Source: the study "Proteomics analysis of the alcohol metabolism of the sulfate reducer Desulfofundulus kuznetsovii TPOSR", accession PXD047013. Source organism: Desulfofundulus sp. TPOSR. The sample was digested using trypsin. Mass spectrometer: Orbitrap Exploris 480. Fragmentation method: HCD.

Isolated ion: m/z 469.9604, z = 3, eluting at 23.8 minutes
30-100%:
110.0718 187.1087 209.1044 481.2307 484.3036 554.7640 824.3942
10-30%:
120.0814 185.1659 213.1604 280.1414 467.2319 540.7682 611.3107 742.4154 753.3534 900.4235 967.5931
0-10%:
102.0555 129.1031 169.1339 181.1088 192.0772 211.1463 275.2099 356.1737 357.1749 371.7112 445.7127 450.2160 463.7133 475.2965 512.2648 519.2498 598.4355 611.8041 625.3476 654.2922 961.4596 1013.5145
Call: IVIDPGNTPLIKK [medium, 65%]
Precursor neutral mass: 1406.859 Da
Fragment assignments: 275.21 (y2), 598.44 (y5), 967.59 (y9), 484.30 (y9++), 213.16 (b2), 129.10 (y1-H2O), 475.30 (y9-H2O++), 185.17 (a2)